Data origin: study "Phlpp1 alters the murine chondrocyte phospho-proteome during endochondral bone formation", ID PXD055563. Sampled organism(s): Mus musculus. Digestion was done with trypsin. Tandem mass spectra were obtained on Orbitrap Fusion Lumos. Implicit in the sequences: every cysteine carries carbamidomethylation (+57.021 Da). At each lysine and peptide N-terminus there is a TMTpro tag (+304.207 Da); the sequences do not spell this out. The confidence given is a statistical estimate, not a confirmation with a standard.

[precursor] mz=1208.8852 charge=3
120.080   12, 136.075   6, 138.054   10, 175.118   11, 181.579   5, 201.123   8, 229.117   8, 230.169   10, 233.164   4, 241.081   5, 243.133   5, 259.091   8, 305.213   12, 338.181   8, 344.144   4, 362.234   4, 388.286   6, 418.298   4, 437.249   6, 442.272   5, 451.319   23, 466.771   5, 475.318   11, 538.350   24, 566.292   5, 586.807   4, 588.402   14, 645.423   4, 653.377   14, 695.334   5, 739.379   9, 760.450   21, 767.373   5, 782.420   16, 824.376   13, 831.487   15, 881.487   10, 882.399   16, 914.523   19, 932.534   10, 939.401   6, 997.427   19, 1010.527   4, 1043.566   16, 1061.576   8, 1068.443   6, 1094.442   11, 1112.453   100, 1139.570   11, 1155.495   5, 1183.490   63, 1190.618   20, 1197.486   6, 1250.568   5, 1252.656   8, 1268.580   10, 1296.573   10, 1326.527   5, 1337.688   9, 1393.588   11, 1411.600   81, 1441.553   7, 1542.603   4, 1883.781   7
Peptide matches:
#1 GLLGDATEEFIESLDSTTDEEEDEEEVYR 99%
PTMs: only the fixed ones
Monoisotopic mass: 3623.6335 Da
Bond coverage: 22 of 28
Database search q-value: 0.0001
Source protein: E3 ubiquitin-protein ligase UBR4 (Ubr4, A2AN08)
Taxon: Mus musculus
Precursor neutral mass: 3623.634 Da
Order not shown by the fragments: I11-T17
Marked peaks: 120.08 (F immonium) | 136.08 (Y immonium) | 175.12 (y1) | 305.21 (tag ion) | 338.18 (y2) | 362.23 (b1) | 437.25 (y3) | 475.32 (b2) | 566.29 (y4) | 588.40 (b3) | 645.42 (b4) | 695.33 (y5) | 760.45 (b5) | 824.38 (y6) | 831.49 (b6) | 914.52 (b7-H2O) | 932.53 (b7) | 939.40 (y7) | 1043.57 (b8-H2O) | 1061.58 (b8) | 1068.44 (y8) | 1190.62 (b9) | 1197.49 (y9) | 1326.53 (y10) | 1337.69 (b10) | 1441.55 (y11) | 1542.60 (y12)